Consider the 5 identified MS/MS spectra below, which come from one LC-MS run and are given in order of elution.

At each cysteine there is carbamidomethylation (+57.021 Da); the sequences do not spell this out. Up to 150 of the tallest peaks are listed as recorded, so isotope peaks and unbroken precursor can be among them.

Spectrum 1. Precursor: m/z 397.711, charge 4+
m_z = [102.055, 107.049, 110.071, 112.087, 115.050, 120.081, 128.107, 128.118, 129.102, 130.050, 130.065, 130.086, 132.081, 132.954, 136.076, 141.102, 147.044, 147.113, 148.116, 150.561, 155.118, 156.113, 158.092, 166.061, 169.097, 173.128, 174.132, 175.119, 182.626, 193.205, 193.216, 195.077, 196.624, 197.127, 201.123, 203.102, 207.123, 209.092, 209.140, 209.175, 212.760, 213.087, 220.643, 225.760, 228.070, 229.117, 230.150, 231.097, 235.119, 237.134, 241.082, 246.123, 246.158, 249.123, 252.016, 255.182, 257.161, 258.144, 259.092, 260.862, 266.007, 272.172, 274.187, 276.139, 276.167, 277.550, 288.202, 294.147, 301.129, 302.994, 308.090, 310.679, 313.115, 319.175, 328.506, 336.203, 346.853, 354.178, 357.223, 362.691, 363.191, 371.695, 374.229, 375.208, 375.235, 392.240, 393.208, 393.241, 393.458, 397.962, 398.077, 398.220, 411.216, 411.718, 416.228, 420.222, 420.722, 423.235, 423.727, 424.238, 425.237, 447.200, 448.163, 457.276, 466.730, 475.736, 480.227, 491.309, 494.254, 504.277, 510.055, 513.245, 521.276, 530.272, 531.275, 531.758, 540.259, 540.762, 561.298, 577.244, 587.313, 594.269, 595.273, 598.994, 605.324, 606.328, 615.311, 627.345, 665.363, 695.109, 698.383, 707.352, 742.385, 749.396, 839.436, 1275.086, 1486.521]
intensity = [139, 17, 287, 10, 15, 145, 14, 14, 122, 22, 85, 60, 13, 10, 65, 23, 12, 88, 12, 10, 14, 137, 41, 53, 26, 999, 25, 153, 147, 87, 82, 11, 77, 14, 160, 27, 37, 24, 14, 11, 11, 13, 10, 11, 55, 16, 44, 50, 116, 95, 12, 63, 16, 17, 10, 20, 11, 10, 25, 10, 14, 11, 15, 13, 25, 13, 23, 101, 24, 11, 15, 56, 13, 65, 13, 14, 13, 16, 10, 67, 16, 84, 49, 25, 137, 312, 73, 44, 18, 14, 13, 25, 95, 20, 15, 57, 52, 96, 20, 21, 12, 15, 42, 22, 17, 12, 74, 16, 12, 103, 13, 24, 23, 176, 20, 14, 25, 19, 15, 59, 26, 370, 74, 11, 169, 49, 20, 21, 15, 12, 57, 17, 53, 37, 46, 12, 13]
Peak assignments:
  175.119 y1+
  274.187 y2+
  375.235 y3+
  504.277 y4+
  605.324 y5+
  742.385 y6+
  371.695 y6++
  839.436 y7+
  420.222 y7++
  328.506 b8+++
  707.352 b12++
  158.092 y1-NH3+
  257.161 y2-NH3+
  357.223 y3-H2O+
  587.313 y5-H2O+
  362.691 y6-H2O++
  411.216 y7-H2O++
  475.736 y8-H2O++
  540.259 y9-H2O++
  128.107 a1+
  393.208 precursor-H2O++++
  336.203 internal-VHV
  102.055 Imm-E
  110.071 Imm-H
  112.087 Imm-R-NH3
  363.191 y6-H2O++ isotope
  393.458 precursor-H2O++++ isotope
  411.718 y7-H2O++ isotope
  420.722 y7++ isotope
  540.762 y9-H2O++ isotope
  606.328 y5+ isotope
Peptide matches:
  (ac)-LVHVEEPHTETVR (fairly confident, 90%)
Species: Homo sapiens

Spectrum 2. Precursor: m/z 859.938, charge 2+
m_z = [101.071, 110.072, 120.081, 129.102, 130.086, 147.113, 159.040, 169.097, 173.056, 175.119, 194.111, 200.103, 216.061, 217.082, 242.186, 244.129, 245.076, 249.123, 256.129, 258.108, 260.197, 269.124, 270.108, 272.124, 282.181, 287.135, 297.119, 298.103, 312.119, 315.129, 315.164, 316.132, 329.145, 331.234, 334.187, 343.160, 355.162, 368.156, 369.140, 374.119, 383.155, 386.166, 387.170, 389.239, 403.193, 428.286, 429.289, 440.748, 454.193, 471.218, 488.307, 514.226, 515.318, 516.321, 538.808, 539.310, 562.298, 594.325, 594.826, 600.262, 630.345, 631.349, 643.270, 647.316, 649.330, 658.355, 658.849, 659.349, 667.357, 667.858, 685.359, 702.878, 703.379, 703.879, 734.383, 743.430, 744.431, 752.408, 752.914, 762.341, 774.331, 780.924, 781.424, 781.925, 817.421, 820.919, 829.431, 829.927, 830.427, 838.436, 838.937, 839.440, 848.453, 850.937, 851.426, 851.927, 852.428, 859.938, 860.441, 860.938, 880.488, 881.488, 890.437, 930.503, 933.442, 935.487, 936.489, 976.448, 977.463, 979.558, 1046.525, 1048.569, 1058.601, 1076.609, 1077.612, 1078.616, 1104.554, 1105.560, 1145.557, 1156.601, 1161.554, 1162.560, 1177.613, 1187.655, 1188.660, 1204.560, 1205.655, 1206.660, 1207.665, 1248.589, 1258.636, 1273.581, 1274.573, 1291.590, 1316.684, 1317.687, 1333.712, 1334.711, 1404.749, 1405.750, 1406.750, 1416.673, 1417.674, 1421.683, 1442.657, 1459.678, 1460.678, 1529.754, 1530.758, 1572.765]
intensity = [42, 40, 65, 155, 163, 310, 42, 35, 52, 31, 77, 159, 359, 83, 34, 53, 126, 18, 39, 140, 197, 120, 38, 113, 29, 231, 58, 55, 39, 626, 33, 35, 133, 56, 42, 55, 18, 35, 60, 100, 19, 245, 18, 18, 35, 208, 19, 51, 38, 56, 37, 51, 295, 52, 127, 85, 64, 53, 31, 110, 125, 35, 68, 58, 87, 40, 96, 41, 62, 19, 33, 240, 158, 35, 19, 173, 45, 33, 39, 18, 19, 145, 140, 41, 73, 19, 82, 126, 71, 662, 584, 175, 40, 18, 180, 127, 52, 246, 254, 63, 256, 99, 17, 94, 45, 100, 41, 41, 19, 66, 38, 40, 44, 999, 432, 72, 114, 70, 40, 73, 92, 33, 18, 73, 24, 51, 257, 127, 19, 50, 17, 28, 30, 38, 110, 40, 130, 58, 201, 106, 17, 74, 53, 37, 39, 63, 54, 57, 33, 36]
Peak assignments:
  147.113 y1+
  260.197 y2+
  331.234 y3+
  428.286 y4+
  515.318 y5+
  630.345 y6+
  743.430 y7+
  880.488 y8+
  440.748 y8++
  979.558 y9+
  1076.609 y10+
  538.808 y10++
  1205.655 y11+
  1333.712 y12+
  667.357 y12++
  1404.749 y13+
  702.878 y13++
  752.408 y14++
  780.924 y15++
  159.040 b1+
  216.061 b2+
  315.129 b3+
  386.166 b4+
  514.226 b5+
  643.270 b6+
  976.448 b9+
  1204.560 b11+
  1291.590 b12+
  1459.678 b14+
  1572.765 b15+
  129.102 y1-H2O+
  130.086 y1-NH3+
  242.186 y2-H2O+
  1058.601 y10-H2O+
  594.325 y11-H2O++
  1316.684 y12-NH3+
  658.355 y12-H2O++
  658.849 y12-NH3++
  297.119 b3-H2O+
  298.103 b3-NH3+
  368.156 b4-H2O+
  369.140 b4-NH3+
  1273.581 b12-H2O+
  1274.573 b12-NH3+
  1442.657 b14-NH3+
  287.135 a3+
  850.937 precursor-H2O++
  851.426 precursor-NH3++
  859.938 precursor++
  169.097 internal-PA
  200.103 internal-AQ
  256.129 internal-SPA
  258.108 internal-QE
  282.181 internal-PAI
  329.145 internal-AQE
  334.187 internal-PVH
  355.162 internal-QEP
  562.298 internal-PVHLD
  649.330 internal-PVHLDS
  101.071 Imm-Q
  110.072 Imm-H
  316.132 b3+ isotope
  387.170 b4+ isotope
  429.289 y4+ isotope
  516.321 y5+ isotope
  539.310 y10++ isotope
  594.826 y11-H2O++ isotope
  631.349 y6+ isotope
  659.349 y12-NH3++ isotope
  667.858 y12++ isotope
  703.379 y13++ isotope
  703.879 y13++ 2nd isotope
  744.431 y7+ isotope
  752.914 y14++ isotope
  781.424 y15++ isotope
  781.925 y15++ 2nd isotope
  851.927 precursor-NH3++ isotope
  852.428 precursor-NH3++ 2nd isotope
  860.441 precursor++ isotope
  860.938 precursor++ 2nd isotope
  881.488 y8+ isotope
  1077.612 y10+ isotope
  1078.616 y10+ 2nd isotope
  1206.660 y11+ isotope
  1207.665 y11+ 2nd isotope
  1317.687 y12-NH3+ isotope
  1334.711 y12+ isotope
  1405.750 y13+ isotope
  1406.750 y13+ 2nd isotope
  1460.678 b14+ isotope
Peptide matches:
  (carb)-N(deam)GVAQEPVHLDSPAIK (confident, 99%)
Species: Homo sapiens

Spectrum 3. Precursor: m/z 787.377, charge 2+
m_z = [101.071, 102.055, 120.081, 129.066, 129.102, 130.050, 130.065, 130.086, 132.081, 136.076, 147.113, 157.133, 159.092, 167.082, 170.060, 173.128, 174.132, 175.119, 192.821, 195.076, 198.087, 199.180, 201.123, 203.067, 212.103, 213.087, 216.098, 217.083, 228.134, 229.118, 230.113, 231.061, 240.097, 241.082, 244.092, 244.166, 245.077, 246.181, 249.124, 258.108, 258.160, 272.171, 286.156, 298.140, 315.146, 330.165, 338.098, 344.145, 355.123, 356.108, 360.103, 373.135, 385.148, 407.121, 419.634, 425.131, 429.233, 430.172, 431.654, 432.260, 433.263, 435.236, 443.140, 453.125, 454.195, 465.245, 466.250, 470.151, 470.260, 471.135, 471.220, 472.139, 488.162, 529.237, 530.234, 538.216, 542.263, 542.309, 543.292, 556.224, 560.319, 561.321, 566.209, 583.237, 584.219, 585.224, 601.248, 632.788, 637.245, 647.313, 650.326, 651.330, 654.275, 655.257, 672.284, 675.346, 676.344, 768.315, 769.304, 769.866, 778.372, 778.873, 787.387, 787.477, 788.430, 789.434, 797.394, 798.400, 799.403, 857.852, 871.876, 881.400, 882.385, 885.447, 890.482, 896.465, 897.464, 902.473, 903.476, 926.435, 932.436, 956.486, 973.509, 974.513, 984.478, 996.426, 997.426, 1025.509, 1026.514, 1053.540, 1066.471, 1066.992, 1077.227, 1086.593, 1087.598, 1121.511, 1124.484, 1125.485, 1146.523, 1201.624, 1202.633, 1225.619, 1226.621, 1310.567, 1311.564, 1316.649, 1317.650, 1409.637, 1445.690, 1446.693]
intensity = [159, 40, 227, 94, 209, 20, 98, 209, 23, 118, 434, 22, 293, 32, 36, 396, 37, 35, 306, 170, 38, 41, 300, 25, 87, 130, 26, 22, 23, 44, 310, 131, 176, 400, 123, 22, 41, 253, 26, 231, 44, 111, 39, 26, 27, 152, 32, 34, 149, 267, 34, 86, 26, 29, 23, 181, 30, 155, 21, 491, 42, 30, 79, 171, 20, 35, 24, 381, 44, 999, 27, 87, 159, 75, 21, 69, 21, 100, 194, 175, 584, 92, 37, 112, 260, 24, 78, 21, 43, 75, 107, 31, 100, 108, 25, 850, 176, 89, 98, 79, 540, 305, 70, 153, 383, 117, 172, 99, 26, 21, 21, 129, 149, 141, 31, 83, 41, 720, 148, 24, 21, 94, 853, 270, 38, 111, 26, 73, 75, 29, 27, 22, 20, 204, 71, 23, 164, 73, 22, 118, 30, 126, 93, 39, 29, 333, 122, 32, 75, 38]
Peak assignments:
  147.113 y1+
  246.181 y2+
  432.260 y3+
  560.319 y4+
  675.346 y5+
  902.473 y7+
  973.509 y8+
  1086.593 y9+
  1201.624 y10+
  1316.649 y11+
  1445.690 y12+
  258.108 b2+
  373.135 b3+
  488.162 b4+
  601.248 b5+
  672.284 b6+
  129.102 y1-H2O+
  130.086 y1-NH3+
  542.309 y4-H2O+
  543.292 y4-NH3+
  885.447 y7-NH3+
  956.486 y8-NH3+
  240.097 b2-H2O+
  241.082 b2-NH3+
  355.123 b3-H2O+
  356.108 b3-NH3+
  470.151 b4-H2O+
  471.135 b4-NH3+
  583.237 b5-H2O+
  584.219 b5-NH3+
  654.275 b6-H2O+
  655.257 b6-NH3+
  768.315 b7-H2O+
  769.304 b7-NH3+
  881.400 b8-H2O+
  882.385 b8-NH3+
  996.426 b9-H2O+
  1124.484 b10-H2O+
  1310.567 b11-H2O+
  1409.637 b12-H2O+
  101.071 a1+
  230.113 a2+
  778.372 precursor-H2O++
  201.123 internal-DL-CO
  203.067 internal-DD-CO
  216.098 internal-N(deam)Q-CO
  217.083 internal-ED-CO
  228.134 internal-NI
  229.118 internal-DL
  231.061 internal-DD
  244.092 internal-N(deam)Q
  245.077 internal-ED
  258.160 internal-WV-CO
  286.156 internal-WV
  315.146 internal-QW
  344.145 internal-DDL
  360.103 internal-EDD
  430.172 internal-N(deam)QW
  471.220 internal-NIN(deam)Q
  529.237 internal-N(deam)QWV
  102.055 Imm-E
  159.092 Imm-W
  433.263 y3+ isotope
  472.139 b4-NH3+ isotope
  561.321 y4+ isotope
  585.224 b5-NH3+ isotope
  676.344 y5+ isotope
  778.873 precursor-H2O++ isotope
  903.476 y7+ isotope
  974.513 y8+ isotope
  997.426 b9-H2O+ isotope
  1087.598 y9+ isotope
  1125.485 b10-H2O+ isotope
  1202.633 y10+ isotope
  1311.564 b11-H2O+ isotope
  1317.650 y11+ isotope
  1446.693 y12+ isotope
Peptide matches:
  QEDDLANIN(deam)QWVK (confident, 99%)
Species: Homo sapiens

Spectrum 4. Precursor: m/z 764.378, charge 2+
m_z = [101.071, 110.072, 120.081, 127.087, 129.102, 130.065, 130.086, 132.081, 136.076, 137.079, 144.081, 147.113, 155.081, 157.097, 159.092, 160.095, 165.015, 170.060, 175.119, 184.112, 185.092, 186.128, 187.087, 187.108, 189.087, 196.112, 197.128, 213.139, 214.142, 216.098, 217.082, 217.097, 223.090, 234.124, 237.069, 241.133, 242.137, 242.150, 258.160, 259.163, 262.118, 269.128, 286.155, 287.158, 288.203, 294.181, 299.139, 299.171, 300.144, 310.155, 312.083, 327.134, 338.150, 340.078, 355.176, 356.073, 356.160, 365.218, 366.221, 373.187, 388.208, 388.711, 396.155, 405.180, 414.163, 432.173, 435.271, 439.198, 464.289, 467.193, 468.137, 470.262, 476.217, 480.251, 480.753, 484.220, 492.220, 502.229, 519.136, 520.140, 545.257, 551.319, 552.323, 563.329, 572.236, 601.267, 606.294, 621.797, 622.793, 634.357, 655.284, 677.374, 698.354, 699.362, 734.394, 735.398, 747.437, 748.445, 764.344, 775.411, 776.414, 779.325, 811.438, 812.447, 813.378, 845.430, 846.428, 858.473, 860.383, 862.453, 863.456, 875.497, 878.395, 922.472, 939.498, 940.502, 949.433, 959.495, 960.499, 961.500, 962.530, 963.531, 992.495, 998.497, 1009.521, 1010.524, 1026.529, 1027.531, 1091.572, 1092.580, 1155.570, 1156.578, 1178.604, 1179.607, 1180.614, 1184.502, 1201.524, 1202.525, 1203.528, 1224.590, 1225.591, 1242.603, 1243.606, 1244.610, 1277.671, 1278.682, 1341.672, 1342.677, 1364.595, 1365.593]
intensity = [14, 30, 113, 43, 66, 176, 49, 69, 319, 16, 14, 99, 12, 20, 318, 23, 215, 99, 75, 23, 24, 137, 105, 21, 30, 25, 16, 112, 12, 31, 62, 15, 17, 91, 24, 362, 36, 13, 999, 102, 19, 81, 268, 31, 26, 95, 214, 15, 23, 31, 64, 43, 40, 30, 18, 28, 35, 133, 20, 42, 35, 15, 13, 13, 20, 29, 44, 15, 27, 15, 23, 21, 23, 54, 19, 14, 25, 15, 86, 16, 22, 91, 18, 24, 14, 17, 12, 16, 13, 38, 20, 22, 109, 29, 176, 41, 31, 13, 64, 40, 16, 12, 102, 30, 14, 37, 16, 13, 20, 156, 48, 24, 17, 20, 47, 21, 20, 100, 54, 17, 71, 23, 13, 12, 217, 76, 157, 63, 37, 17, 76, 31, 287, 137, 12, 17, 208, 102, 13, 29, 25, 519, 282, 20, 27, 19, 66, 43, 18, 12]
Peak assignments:
  147.113 y1+
  294.181 y2+
  365.218 y3+
  464.289 y4+
  551.319 y5+
  698.354 y6+
  811.438 y7+
  939.498 y8+
  1026.529 y9+
  1155.570 y10+
  1242.603 y11+
  1341.672 y12+
  286.155 b2+
  373.187 b3+
  502.229 b4+
  129.102 y1-H2O+
  130.086 y1-NH3+
  634.357 y6-CH4SO+
  747.437 y7-CH4SO+
  875.497 y8-CH4SO+
  922.472 y8-NH3+
  962.530 y9-CH4SO+
  1091.572 y10-CH4SO+
  1178.604 y11-CH4SO+
  1224.590 y11-H2O+
  1277.671 y12-CH4SO+
  355.176 b3-H2O+
  484.220 b4-H2O+
  813.378 b7-NH3+
  258.160 a2+
  187.108 internal-VS
  189.087 internal-SE-CO
  216.098 internal-SQ
  217.082 internal-SE
  242.150 internal-QI
  405.180 internal-M(ox)SVA
  432.173 internal-SESQ
  476.217 internal-SQIM(ox)
  101.071 Imm-Q
  120.081 Imm-F
  159.092 Imm-W
  160.095 Imm-W isotope
  259.163 a2+ isotope
  287.158 b2+ isotope
  366.221 y3+ isotope
  552.323 y5+ isotope
  699.362 y6+ isotope
  748.445 y7-CH4SO+ isotope
  812.447 y7+ isotope
  940.502 y8+ isotope
  963.531 y9-CH4SO+ isotope
  1027.531 y9+ isotope
  1092.580 y10-CH4SO+ isotope
  1156.578 y10+ isotope
  1179.607 y11-CH4SO+ isotope
  1180.614 y11-CH4SO+ 2nd isotope
  1225.591 y11-H2O+ isotope
  1243.606 y11+ isotope
  1244.610 y11+ 2nd isotope
  1278.682 y12-CH4SO+ isotope
  1342.677 y12+ isotope
Peptide matches:
  WVSESQIM(ox)SVAFK (confident, 99%)
Species: Homo sapiens

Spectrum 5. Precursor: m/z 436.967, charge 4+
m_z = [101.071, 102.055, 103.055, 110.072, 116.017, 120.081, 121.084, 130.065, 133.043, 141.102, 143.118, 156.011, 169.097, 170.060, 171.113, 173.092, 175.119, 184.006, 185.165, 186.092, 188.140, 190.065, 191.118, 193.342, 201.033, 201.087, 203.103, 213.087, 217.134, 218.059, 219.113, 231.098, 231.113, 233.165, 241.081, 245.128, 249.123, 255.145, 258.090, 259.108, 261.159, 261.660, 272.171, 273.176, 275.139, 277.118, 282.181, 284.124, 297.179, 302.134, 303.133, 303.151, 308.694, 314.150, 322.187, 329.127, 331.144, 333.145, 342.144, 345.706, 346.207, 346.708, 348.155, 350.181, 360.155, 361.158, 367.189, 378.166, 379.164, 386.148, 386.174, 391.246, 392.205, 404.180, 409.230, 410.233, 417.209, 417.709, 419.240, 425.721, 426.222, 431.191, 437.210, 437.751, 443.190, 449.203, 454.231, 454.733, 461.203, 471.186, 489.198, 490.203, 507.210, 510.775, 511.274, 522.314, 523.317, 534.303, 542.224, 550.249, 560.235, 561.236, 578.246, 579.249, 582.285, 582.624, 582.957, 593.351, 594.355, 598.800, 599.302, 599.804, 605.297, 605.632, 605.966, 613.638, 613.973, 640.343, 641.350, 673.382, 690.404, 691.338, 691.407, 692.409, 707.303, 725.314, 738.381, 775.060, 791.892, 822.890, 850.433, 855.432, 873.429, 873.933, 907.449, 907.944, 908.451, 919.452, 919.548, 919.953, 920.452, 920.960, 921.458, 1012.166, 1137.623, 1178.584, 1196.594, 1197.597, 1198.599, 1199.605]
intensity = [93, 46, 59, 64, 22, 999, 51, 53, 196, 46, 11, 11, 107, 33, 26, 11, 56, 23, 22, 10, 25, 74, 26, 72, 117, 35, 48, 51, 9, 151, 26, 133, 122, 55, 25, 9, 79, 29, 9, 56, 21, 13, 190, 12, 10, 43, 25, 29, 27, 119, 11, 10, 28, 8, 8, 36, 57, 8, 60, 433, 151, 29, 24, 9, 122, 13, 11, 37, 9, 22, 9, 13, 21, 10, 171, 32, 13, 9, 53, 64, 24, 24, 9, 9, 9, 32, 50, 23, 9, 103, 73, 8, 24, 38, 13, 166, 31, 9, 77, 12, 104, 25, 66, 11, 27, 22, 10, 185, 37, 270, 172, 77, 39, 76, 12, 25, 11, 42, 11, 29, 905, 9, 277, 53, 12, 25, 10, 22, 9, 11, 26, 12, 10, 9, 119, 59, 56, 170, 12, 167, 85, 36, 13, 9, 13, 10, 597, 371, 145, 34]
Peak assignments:
  175.119 y1+
  272.171 y2+
  409.230 y3+
  522.314 y4+
  593.351 y5+
  297.179 y5++
  690.404 y6+
  345.706 y6++
  850.433 y7+
  425.721 y7++
  907.449 y8+
  454.231 y8++
  510.775 y9++
  277.118 b2+
  378.166 b3+
  507.210 b4+
  578.246 b5+
  725.314 b6+
  255.145 y2-NH3+
  392.205 y3-NH3+
  673.382 y6-NH3+
  417.209 y7-NH3++
  259.108 b2-H2O+
  360.155 b3-H2O+
  489.198 b4-H2O+
  560.235 b5-H2O+
  707.303 b6-H2O+
  102.055 a1+
  249.123 a2+
  550.249 a5+
  582.285 precursor+++
  141.102 internal-PA-CO
  143.118 internal-LG-CO
  169.097 internal-PA
  171.113 internal-LG
  173.092 internal-EA-CO
  190.065 internal-GC-CO
  191.118 internal-AF-CO
  201.087 internal-EA
  203.103 internal-TE-CO
  213.087 internal-TE-H2O
  218.059 internal-GC
  219.113 internal-AF
  231.098 internal-TE
  233.165 internal-FL-CO
  258.090 internal-CP
  261.159 internal-FL
  282.181 internal-PAI
  284.124 internal-TEA-H2O
  302.134 internal-TEA
  322.187 internal-AIH
  329.127 internal-CPA
  331.144 internal-LGC
  348.155 internal-EAF
  386.148 internal-GCPA
  419.240 internal-PAIH
  449.203 internal-FTEA
  110.072 Imm-H
  120.081 Imm-F
  133.043 Imm-C(cam)
  121.084 Imm-F isotope
  273.176 y2+ isotope
  346.207 y6++ isotope
  346.708 y6++ 2nd isotope
  361.158 b3-H2O+ isotope
  410.233 y3+ isotope
  417.709 y7-NH3++ isotope
  426.222 y7++ isotope
  454.733 y8++ isotope
  490.203 b4-H2O+ isotope
  511.274 y9++ isotope
  523.317 y4+ isotope
  561.236 b5-H2O+ isotope
  579.249 b5+ isotope
  582.624 precursor+++ isotope
  582.957 precursor+++ 2nd isotope
  594.355 y5+ isotope
  691.407 y6+ isotope
  692.409 y6+ 2nd isotope
  908.451 y8+ isotope
Peptide matches:
  EFTEAFLGCPAIHPR (confident, 99%)
Species: Homo sapiens

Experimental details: Source organism: Homo sapiens. Conditions of this sample: extract: depleted plasma, basic reversed-phase peptide fraction; fraction: 3. Peptides were produced with trypsin as the protease. Fragmentation technique: HCD.